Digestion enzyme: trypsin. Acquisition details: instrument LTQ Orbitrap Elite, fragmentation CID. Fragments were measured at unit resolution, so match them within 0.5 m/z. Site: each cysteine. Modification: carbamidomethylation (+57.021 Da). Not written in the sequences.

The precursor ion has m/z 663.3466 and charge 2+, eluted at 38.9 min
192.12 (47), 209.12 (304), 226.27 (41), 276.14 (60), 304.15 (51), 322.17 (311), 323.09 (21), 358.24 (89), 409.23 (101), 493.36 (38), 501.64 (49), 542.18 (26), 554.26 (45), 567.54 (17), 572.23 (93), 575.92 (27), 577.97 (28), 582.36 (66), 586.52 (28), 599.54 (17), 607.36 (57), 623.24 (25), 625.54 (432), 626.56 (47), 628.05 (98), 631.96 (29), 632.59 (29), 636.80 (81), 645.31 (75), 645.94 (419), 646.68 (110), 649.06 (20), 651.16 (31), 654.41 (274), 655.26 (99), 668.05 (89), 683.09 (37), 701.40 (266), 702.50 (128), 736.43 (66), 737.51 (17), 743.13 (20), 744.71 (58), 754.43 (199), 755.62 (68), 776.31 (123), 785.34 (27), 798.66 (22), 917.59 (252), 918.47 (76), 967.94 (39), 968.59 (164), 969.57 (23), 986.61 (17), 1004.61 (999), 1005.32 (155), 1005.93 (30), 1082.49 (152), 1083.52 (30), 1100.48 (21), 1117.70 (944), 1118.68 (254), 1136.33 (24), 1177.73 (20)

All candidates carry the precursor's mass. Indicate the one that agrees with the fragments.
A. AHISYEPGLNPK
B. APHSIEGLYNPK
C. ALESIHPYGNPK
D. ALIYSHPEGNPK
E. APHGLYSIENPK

A fits best.

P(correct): 99%
Peaks accounted for: y3 358.24, y6 625.54, y7 754.43, y8 917.59, y9 1004.61, y10 1117.70, y11²⁺ 628.05, b2 209.12, b3 322.17, b4 409.23, b5 572.23, b6 701.40, b9 968.59, b10 1082.49, y2-H2O 226.27, y6-H2O 607.36, y7-H2O 736.43, y9-H2O 986.61, b3-H2O 304.15, b5-H2O 554.26, precursor-H2O²⁺ 654.41, y6 iso1 626.56, b6 iso1 702.50, y7 iso1 755.62, y8 iso1 918.47, b9 iso1 969.57, b10 iso1 1083.52, y10 iso1 1118.68